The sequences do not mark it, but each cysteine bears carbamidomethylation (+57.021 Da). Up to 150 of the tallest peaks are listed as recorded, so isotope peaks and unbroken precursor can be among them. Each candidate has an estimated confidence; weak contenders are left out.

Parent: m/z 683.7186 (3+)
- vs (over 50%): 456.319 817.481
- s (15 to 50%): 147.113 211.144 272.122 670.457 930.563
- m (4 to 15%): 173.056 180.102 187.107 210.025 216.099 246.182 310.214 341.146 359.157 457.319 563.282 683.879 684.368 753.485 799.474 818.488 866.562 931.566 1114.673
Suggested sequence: GDVSSQFLTALLM[Oxidation]TLPLVK 99%
PTMs: oxidation on M13; Precursor error: +5.5 ppm; Backbone bonds with an ion: 10 of 18; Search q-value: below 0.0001; Residues the ladder does not order: G1-D2, S5-T9, A10-L11, T14-L15, P16-L17
Peak identities: 147.11 y1, 173.06 b2, 187.11 int. VS, 211.14 int. LP, 216.10 int. SQ, 246.18 y2, 272.12 b3, 310.21 int. PLV, 341.15 b4-H2O, 359.16 b4, 456.32 y4, 457.32 y4 iso1, 670.46 y6, 753.49 y7-CH4SO, 799.47 y7-H2O, 817.48 y7, 818.49 y7 iso1, 930.56 y8, 931.57 y8 iso1, 1114.67 y10

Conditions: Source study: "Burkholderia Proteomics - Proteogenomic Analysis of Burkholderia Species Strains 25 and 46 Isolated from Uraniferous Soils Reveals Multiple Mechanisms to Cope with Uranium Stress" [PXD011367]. The origin of the sample is Burkholderia sp. H5.7(2011). The sample: strain: SRS-46; genome: SAMN08567954; material: cells; treatment: untreated (no uranium); dose: 0 µM uranium; time: 1 day; medium: 4 M medium with 0.04% yeast extract. The protein sample was treated with trypsin for digestion. Spectra from Q Exactive.